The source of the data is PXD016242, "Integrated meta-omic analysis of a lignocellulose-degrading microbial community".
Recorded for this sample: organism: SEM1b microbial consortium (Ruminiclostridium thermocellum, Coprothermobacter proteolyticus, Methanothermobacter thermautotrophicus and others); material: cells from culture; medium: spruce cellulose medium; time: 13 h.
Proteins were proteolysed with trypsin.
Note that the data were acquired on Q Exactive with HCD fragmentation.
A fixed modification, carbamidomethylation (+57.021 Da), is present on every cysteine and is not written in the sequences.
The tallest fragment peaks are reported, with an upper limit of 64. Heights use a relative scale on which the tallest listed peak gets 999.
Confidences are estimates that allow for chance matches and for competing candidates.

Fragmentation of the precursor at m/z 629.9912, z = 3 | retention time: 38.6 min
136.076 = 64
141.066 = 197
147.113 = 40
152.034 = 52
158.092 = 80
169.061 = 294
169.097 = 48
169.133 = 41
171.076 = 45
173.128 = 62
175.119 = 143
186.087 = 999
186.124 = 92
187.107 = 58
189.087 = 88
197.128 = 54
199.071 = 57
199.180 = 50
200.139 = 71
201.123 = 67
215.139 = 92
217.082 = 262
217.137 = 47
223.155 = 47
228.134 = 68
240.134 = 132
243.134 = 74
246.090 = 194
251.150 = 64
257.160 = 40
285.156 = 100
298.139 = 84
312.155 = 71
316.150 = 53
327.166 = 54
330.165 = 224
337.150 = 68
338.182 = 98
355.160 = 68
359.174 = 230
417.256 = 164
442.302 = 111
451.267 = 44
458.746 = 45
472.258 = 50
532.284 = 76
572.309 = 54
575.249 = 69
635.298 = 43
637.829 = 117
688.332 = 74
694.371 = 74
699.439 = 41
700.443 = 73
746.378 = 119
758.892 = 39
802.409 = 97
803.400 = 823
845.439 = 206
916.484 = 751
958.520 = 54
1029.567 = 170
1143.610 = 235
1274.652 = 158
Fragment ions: 158.09 [a2] | 169.06 [b2-17] | 169.10 [int VS-18] | 175.12 [y1] | 186.09 [b2] | 187.11 [int VS] | 189.09 [int SE-28] | 199.07 [int SE-18] | 200.14 [int NI-28] | 215.14 [int EI-28] | 217.08 [int SE] | 228.13 [int NI] | 243.13 [int EI] | 246.09 [int MN] | 257.16 [a3] | 285.16 [b3] | 298.14 [int VSE-18] | 312.16 [int SEI-18] | 316.15 [int VSE] | 330.17 [int SEI] | 355.16 [b4-17] | 359.17 [int IMN] | 417.26 [y3] | 458.75 [y8^2] | 472.26 [int IMNI] | 532.28 [y4] | 572.31 [y10^2] | 637.83 [y11^2] | 694.37 [y12^2] | 746.38 [y6] | 758.89 [y13^2] | 802.41 [y14^2] | 803.40 [y7] | 916.48 [y8] | 1029.57 [y9] | 1143.61 [y10] | 1274.65 [y11]
Putative IDs: {"ANVSEIMNIIGDVDNKR": "99%"}
Chemical formula: C78H134N24O28S
Precursor mass error: -0.1 ppm
Share of listed intensity explained: 76%
Backbone bonds with an ion: 13 of 16
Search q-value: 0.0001
Taxon: Acetivibrio thermocellus
Neutral mass: 1886.952 Da
Residues whose order the peaks leave open: A1-N2, D12-V13, N15-K16